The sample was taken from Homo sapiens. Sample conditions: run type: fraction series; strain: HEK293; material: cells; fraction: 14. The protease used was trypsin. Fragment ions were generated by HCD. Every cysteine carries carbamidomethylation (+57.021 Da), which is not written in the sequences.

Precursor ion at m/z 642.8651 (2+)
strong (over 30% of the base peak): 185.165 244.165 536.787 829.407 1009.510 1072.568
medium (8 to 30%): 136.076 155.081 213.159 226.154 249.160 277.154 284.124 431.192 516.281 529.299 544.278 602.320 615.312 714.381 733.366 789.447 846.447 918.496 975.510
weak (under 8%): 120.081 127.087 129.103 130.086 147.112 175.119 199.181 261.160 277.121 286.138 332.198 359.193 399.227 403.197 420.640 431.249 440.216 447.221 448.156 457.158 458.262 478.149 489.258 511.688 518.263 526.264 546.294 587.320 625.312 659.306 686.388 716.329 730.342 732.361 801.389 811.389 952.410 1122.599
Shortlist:
#1 IVPGQ[Deamidated]FLAVDPK	near certain, 99%
Mods: deamidation on Q5; Molecular formula: C61H97N13O17; Theoretical neutral mass: 1283.7125 Da; Matched intensity: 58%; Backbone bonds with an ion: 9 of 11; Protein: Splicing factor 3B subunit 3 (SF3B3, Q15393); Taxon: Homo sapiens; Observed mass: 1283.716 Da; Residues whose order the peaks leave open: I1-V2, F6-L7
Peak annotations: 120.081 -> immonium F, 127.087 -> int. PG-CO, 129.103 -> y1-H2O, 130.086 -> y1-NH3, 147.112 -> y1, 155.081 -> int. PG, 185.165 -> a2, 213.159 -> b2, 226.154 -> y2-H2O, 244.165 -> y2, 261.160 -> int. FL, 277.121 -> int. Q[Deamidated]F, 284.124 -> int. PGQ[Deamidated], 286.138 -> int. AVD, 332.198 -> int. FLA, 359.193 -> y3, 399.227 -> int. LAVD, 431.192 -> int. PGQ[Deamidated]F, 447.221 -> int. GQ[Deamidated]FL, 458.262 -> y4, 529.299 -> y5, 536.787 -> y10 2+, 544.278 -> int. PGQ[Deamidated]FL, 615.312 -> int. PGQ[Deamidated]FLA, 789.447 -> y7, 918.496 -> y8, 975.510 -> y9, 1072.568 -> y10